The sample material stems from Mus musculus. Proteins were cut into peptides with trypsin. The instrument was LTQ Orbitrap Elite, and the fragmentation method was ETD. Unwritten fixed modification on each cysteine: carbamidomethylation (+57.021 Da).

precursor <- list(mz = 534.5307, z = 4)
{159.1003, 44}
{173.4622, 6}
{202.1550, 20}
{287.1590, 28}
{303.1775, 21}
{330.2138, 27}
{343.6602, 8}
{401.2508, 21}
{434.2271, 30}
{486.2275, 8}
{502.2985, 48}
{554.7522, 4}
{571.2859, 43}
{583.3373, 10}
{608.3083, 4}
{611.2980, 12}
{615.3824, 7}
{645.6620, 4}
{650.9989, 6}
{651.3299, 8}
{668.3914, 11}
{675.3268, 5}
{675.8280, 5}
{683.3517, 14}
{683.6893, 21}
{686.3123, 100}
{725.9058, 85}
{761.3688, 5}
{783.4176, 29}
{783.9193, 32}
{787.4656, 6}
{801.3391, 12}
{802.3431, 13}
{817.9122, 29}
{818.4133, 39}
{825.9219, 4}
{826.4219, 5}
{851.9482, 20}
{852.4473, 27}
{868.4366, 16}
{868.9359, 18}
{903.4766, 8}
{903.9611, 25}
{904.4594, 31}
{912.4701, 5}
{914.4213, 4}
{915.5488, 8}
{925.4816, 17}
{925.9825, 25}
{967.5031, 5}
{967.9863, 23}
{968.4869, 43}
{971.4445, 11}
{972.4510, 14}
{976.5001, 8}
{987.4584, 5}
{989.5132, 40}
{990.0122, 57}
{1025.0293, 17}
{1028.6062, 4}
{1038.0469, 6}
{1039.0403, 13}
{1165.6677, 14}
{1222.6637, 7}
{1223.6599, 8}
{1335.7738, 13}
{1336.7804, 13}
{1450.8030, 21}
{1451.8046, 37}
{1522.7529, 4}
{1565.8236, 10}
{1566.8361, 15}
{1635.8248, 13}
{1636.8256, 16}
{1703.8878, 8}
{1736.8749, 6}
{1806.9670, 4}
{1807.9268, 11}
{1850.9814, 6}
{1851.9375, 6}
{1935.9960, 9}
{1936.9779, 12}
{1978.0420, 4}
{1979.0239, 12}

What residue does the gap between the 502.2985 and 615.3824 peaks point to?
A gap of 113.0839 fits leucine or isoleucine (L/I), residue mass 113.0841.

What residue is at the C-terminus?
Arginine, symbol R.

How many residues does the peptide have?
19 residues in total.

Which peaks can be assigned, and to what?
mz,ion
686.3123,z5
725.9058,c14²⁺
990.0122,c18²⁺ isotope
502.2985,c5
159.1003,z1
968.4869,z17²⁺ isotope
571.2859,z4
989.5132,c18²⁺
818.4133,z14²⁺ isotope
1451.8046,c14 isotope
783.9193,c15²⁺ isotope
904.4594,z16²⁺ isotope
434.2271,z3
783.4176,c15²⁺
817.9122,z14²⁺
287.1590,z2
330.2138,c3
852.4473,c16²⁺ isotope
903.9611,z16²⁺
925.9825,c17²⁺ isotope
967.9863,z17²⁺
683.6893,z18³⁺ isotope
401.2508,c4
303.1775,y2
1450.8030,c14
202.1550,c2
851.9482,c16²⁺
868.9359,z15²⁺ isotope
925.4816,c17²⁺
1636.8256,z14+H isotope
868.4366,z15²⁺
1566.8361,c15 isotope
683.3517,z18³⁺
972.4510,z8+H
1165.6677,c11
1635.8248,z14+H
1336.7804,c13 isotope
802.3431,z6+H
1335.7738,c13
801.3391,z6
611.2980,z10²⁺
668.3914,c13²⁺
971.4445,z8
583.3373,c11²⁺
1565.8236,c15
343.6602,z5²⁺
486.2275,z8²⁺
615.3824,c6
1736.8749,z15+H
787.4656,c8
761.3688,z13²⁺
675.8280,z11²⁺ isotope
987.4584,y8
675.3268,z11²⁺
645.6620,z17³⁺
914.4213,z7
1028.6062,c10
554.7522,z9²⁺

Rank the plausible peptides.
{"ALQATLATQLHGIDDHFQR": 0.99}

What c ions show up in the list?
c2, c3, c4, c5, c6, c8, c10, c11, c13, c14, c15, c16, c17 and c18.

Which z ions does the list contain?
z1, z2, z3, z4, z5, z6, z7, z8, z9, z10, z11, z13, z14, z15, z16, z17 and z18.

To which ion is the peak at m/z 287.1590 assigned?
m/z 287.1590 = z2; the last 2 residues (QR), charge 1+.

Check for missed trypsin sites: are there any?
There are none.